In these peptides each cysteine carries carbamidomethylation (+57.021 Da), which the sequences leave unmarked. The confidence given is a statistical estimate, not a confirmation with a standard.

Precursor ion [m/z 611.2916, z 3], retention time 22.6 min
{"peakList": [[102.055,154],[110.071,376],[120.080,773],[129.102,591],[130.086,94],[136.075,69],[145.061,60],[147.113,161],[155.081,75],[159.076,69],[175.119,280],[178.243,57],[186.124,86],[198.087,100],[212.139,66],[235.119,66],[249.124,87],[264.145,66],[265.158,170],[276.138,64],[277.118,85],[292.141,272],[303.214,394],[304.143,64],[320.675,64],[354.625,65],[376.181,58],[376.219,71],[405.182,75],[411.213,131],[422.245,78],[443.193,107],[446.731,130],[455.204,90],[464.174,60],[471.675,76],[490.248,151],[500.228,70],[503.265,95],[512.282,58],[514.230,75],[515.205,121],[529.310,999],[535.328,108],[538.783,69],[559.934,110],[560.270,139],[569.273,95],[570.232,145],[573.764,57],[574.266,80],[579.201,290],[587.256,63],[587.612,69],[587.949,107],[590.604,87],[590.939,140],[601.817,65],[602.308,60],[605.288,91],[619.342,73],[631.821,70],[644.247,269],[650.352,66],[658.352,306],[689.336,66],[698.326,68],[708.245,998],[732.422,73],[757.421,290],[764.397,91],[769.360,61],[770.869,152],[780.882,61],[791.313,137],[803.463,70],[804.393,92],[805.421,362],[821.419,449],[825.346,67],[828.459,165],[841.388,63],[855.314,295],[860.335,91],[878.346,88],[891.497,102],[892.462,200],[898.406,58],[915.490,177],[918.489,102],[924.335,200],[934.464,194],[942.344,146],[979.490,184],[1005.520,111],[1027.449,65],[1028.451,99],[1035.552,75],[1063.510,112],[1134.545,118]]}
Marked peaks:
  529.310 y4
  120.080 imm F
  303.214 y2
  110.071 imm H
  805.421 y6
  658.352 y5
  175.119 y1
  292.141 b3
  934.464 y7
  265.158 y4^2+
  102.055 imm E
  770.869 y12^2+
  570.232 b5
  560.270 y13^3+ 13C
  1134.545 y9
  1063.510 y8
  559.934 y13^3+
  605.288 parent-H2O^3+
  455.204 b4
  155.081 b2
  514.230 b9^2+
  631.821 y10^2+
  136.075 imm Y
  698.326 b6
  264.145 a3
  689.336 y11^2+
  1027.449 b9
  320.675 y5-H2O^2+
  769.360 b7
  512.282 y4-NH3
  376.181 b7-H2O^2+
  898.406 b8
Best match: [Delta:H(2)C(2)]-AGHYDKAEEFEPEKR
Estimated probability: 85%
Alternatives: none
Calculated monoisotopic mass: 1830.8537 Da; Backbone bonds with an ion: 12 of 14; Neutral mass: 1830.853 Da; Stretches of unproven order: A1-G2, P12-E13

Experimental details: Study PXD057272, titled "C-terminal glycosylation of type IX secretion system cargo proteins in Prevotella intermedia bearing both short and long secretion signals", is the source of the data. Sample: Prevotella intermedia ATCC 25611 = DSM 20706. Recorded for this sample: strain: ATCC 25611; medium: brain-heart infusion and tryptic soy broth with hemin, vitamin K and cysteine; time: 24 h growth. The enzyme used for digestion was trypsin. Instrument of acquisition: Orbitrap Fusion Lumos.